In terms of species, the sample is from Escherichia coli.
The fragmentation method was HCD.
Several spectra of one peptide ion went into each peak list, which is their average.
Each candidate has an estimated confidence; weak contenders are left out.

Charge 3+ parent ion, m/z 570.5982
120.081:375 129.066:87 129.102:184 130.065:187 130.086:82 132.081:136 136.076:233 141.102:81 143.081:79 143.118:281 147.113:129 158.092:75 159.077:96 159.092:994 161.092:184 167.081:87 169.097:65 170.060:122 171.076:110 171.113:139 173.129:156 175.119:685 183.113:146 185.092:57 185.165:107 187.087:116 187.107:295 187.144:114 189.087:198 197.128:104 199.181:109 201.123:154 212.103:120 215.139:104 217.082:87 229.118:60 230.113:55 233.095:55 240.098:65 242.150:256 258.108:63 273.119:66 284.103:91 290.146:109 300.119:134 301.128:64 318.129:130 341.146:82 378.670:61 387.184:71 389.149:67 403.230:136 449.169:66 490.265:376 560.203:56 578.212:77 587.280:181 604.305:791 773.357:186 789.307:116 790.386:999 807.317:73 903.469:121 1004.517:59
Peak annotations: 175.119 [y1] | 290.146 [y2] | 403.230 [y3] | 490.265 [y4] | 604.305 [y5] | 790.386 [y6] | 903.469 [y7] | 1004.517 [y8] | 189.087 [b2] | 318.129 [b3] | 449.169 [b4] | 578.212 [b5] | 807.317 [b7] | 158.092 [y1-NH3] | 273.119 [y2-NH3] | 587.280 [y5-NH3] | 773.357 [y6-NH3] | 387.184 [y6-NH3(2+)] | 171.076 [b2-H2O] | 300.119 [b3-H2O] | 560.203 [b5-H2O] | 789.307 [b7-H2O] | 161.092 [a2] | 173.129 [internal SI-CO] | 183.113 [internal SI-H2O] | 187.144 [internal TL-CO] | 197.128 [internal TL-H2O] | 201.123 [internal SI] | 212.103 [internal QT-H2O] | 215.139 [internal TL] | 217.082 [internal SE] | 229.118 [internal ID] | 230.113 [internal QT] | 240.098 [internal EQ-H2O] | 258.108 [internal EQ] | 301.128 [internal WN] | 389.149 [internal MEQ] | 159.092 [Imm-W]
Assignment: TSEMEQTLWNSIDR
Estimated probability: 0.99
Modifications: none; Protein match: 5,10-methylenetetrahydrofolate reductase (metF, P0AEZ1); Location: 34-47; Organism: Escherichia coli; Residues whose order the peaks leave open: T1-S2